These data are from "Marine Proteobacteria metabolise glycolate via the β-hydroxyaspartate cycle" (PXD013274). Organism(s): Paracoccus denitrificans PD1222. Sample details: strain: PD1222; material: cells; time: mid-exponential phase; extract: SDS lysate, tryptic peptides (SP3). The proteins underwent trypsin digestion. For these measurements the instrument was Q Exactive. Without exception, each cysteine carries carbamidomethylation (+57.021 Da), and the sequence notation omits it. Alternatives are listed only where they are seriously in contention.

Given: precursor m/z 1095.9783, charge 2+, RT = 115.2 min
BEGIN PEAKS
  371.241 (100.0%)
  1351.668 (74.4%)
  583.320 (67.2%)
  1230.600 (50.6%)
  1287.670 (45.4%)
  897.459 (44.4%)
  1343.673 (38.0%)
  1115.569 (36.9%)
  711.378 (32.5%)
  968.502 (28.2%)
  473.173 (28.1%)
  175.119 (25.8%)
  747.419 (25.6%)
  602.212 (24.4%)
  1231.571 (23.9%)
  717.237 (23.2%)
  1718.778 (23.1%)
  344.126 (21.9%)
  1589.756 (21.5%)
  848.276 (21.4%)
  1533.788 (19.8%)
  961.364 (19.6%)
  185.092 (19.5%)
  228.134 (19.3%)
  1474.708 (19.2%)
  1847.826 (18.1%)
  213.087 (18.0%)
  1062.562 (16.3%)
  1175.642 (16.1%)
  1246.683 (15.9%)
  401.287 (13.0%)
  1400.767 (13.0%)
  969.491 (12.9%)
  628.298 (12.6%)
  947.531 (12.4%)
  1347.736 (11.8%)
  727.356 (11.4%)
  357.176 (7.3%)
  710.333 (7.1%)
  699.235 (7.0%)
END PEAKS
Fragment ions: 175.119 -> y1 | 185.092 -> a2 | 213.087 -> b2 | 344.126 -> b3 | 371.241 -> y3 | 473.173 -> b4 | 583.320 -> y5 | 602.212 -> b5 | 699.235 -> b6-H2O | 711.378 -> y6 | 717.237 -> b6 | 848.276 -> b7 | 897.459 -> y7 | 961.364 -> b8 | 968.502 -> y8 | 1115.569 -> y9 | 1230.600 -> y10 | 1343.673 -> y11 | 1474.708 -> y12 | 1589.756 -> y13 | 1718.778 -> y14 | 1847.826 -> y15
Suggested sequence: DPMEEDMLDFAWQPDPVR [99%]
Modified residues: none
Elemental formula: C96H139N23O32S2
Cleavages seen: 14 of 17
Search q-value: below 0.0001
Source protein: Ferredoxin (Pden_4027, A1B999)
Residues whose order the peaks leave open: D1-P2, P14-D15, P16-V17
Probably co-isolated: VAVCDIDATALDSLPSAVFAR/2 at m/z 1096.06, with 747.419 -> y7 | 947.531 -> y9 | 1062.562 -> y10 | 1175.642 -> y11 | 1246.683 -> y12 | 1533.788 -> y15